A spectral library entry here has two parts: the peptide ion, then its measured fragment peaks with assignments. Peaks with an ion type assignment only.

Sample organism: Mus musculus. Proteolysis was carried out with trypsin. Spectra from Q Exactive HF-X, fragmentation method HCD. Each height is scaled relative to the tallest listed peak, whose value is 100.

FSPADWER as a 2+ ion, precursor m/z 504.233
<peaks>
70.066 (98) <imm. P>
84.045 (9) <imm. E-H2O>
120.081 (100) <imm. F>
159.091 (20) <imm. W>
175.119 (39) <y1>
207.113 (54) <a2>
235.107 (16) <b2>
284.124 (7) <PAD internal>
387.182 (78) <y6++>
430.701 (3) <y7++>
490.240 (22) <y3>
605.267 (29) <y4>
676.300 (34) <y5>
773.357 (39) <y6>
860.382 (4) <y7>
</peaks>
Confidence: very high

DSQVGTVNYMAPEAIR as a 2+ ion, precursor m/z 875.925
<peaks>
136.076 (18) <imm. Y>
141.102 (24) <AP-CO internal>
169.097 (17) <AP internal>
175.119 (36) <y1>
185.056 (12) <b2-H2O>
203.066 (10) <b2>
216.098 (14) <SQ internal>
313.115 (47) <b3-H2O>
315.165 (9) <SQV internal>
331.125 (56) <b3>
359.241 (14) <y3>
402.199 (7) <a4>
412.181 (6) <b4-H2O>
430.192 (22) <b4>
487.214 (6) <b5>
568.309 (10) <y5-NH3>
570.251 (17) <b6-H2O>
585.336 (81) <y5>
588.261 (9) <b6>
656.373 (51) <y6>
669.319 (13) <b7-H2O>
687.332 (5) <b7>
787.413 (48) <y7>
950.475 (34) <y8>
1064.519 (98) <y9>
1163.587 (37) <y10>
1264.636 (24) <y11>
1303.648 (11) <y12-H2O>
1304.641 (13) <y12-NH3>
1321.659 (100) <y12>
1420.725 (22) <y13>
</peaks>
Confidence: very high